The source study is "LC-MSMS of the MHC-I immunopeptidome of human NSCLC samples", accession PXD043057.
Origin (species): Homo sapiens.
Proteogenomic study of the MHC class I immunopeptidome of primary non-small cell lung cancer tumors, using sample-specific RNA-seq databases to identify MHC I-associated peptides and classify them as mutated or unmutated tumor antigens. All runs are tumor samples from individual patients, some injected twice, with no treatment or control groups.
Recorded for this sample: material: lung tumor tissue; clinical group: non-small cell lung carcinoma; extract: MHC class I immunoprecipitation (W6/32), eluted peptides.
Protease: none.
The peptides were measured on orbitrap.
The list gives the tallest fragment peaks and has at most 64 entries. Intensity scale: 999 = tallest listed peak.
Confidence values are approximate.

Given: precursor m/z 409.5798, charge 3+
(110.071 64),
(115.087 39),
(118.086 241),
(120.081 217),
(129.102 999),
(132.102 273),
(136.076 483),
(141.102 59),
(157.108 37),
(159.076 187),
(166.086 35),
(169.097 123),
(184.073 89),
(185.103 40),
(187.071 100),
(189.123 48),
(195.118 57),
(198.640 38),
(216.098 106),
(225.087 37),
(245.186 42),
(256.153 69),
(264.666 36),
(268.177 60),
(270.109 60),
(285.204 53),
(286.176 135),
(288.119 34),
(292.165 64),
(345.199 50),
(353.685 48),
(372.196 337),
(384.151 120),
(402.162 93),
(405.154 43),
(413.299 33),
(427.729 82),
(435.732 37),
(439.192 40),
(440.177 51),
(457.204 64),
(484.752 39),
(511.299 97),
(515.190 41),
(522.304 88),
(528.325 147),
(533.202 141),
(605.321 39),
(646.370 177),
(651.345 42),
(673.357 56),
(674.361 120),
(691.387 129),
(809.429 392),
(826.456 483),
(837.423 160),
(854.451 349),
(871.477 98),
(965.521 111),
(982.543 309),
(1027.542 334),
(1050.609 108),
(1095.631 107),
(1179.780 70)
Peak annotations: 132.102 y1 +L, 245.186 y2 +I, 285.204 b2 +KR, 413.299 b3 +K, 528.325 b4 +D, 264.666 b4++, 691.387 b5 +Y, 854.451 b6 +Y, 427.729 b6++, 982.543 b7 +K, 1095.631 b8 +I, 268.177 b2-NH3, 198.640 b3-NH3++, 511.299 b4-NH3, 256.153 b4-NH3++, 674.361 b5-NH3, 837.423 b6-NH3, 965.521 b7-NH3, 826.456 a6, 136.076 immonium Y
Leading candidate: KRKDYYKIL, confident
Error: -0.6 ppm
Cleavages seen: 7 of 8
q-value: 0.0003
Taxon: Homo sapiens